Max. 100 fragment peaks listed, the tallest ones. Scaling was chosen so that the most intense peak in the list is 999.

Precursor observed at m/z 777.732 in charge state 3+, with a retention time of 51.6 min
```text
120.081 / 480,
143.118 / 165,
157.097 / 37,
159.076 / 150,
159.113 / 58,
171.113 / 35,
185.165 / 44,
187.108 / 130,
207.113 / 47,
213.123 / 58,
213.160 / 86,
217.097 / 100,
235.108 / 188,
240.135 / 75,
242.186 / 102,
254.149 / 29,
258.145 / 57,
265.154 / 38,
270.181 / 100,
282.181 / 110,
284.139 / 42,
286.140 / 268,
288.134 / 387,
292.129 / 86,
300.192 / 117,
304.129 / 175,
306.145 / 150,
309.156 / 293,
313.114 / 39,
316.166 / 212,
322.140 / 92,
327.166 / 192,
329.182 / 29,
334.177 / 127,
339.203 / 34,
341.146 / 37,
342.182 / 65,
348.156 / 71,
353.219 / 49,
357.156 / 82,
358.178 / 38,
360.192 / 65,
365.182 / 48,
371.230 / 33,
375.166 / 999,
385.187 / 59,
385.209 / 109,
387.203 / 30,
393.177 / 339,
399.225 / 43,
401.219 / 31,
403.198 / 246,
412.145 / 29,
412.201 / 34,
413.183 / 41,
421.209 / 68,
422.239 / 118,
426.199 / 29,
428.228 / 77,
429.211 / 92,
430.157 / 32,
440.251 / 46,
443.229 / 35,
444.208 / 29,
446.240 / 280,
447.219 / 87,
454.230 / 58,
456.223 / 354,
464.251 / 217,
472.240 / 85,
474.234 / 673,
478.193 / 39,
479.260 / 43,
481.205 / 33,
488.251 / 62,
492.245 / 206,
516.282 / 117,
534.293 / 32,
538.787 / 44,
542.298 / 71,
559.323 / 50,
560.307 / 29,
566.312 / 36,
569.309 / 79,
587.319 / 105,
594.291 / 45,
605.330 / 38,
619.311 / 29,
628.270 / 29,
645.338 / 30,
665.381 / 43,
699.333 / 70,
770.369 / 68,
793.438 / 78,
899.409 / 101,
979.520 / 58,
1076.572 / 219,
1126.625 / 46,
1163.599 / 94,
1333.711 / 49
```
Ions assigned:
mz,ion
120.081,immonium F
1076.572,y8
143.118,a1
242.186,a2
899.409,b8
270.181,b2
1163.599,y9
793.438,y6
699.333,b6
770.369,b7
979.520,y7
1333.711,y11
538.787,y8++
399.225,b3
665.381,y5
566.312,y4
171.113,b1
371.230,a3
Peptide: [Carbamidomethyl]-IVEGQDAEVGLSPWQVMLFR - 70%
Neutral mass: 2330.174 Da

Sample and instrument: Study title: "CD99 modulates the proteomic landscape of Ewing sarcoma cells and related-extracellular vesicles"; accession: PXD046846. Taxonomy: Homo sapiens. Recorded for this sample: strain: TC-71; material: extracellular vesicles from cell culture medium; health: Ewing sarcoma; medium: IMDM with 10% vesicle-depleted fetal bovine serum; time: 24 h conditioning; extract: RIPA lysate, tryptic digest. Proteins were proteolysed with trypsin. Spectrometer: Q Exactive.